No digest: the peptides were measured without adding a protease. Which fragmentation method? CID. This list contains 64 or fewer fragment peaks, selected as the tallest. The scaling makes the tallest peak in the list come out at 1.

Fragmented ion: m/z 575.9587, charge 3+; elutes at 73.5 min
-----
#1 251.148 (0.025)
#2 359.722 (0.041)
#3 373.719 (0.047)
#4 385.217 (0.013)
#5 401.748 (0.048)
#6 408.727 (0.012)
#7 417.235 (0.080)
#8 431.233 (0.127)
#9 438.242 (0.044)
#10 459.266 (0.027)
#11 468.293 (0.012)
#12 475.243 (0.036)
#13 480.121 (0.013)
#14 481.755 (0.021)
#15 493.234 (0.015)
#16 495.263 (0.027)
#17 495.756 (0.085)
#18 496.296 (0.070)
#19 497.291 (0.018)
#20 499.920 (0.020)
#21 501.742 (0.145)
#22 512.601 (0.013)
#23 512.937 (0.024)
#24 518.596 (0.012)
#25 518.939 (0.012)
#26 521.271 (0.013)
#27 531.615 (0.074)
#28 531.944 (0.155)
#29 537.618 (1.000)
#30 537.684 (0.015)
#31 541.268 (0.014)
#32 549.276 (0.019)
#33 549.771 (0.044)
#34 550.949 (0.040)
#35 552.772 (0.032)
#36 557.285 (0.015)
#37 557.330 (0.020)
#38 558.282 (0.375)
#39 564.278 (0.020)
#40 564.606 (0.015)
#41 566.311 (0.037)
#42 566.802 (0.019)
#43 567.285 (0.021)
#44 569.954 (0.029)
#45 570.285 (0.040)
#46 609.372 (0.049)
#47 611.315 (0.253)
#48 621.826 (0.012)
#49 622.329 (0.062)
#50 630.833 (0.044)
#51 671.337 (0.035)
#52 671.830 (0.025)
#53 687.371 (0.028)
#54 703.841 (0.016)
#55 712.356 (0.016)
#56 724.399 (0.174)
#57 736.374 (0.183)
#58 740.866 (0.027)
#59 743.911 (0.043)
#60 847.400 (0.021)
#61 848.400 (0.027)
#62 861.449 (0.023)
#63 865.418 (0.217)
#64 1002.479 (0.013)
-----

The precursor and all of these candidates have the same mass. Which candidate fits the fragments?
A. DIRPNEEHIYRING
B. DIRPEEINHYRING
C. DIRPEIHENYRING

C

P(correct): 99%
Explained peaks: 385.217 (b3), 431.233 (b7^2), 459.266 (y4), 493.234 (y8-NH3^2), 495.756 (b8^2), 499.920 (y12^3), 501.742 (y8^2), 537.618 (y13^3), 549.276 (y9-H2O^2), 549.771 (y9-NH3^2), 552.772 (b9^2), 558.282 (y9^2), 569.954 (p-H2O^3), 570.285 (p-NH3^3), 611.315 (b5), 622.329 (y5), 671.337 (y11^2), 703.841 (b11-NH3^2), 712.356 (b11^2), 724.399 (b6), 736.374 (y6), 740.866 (y12-NH3^2), 847.400 (y7-H2O), 848.400 (y7-NH3), 861.449 (b7), 865.418 (y7), 1002.479 (y8)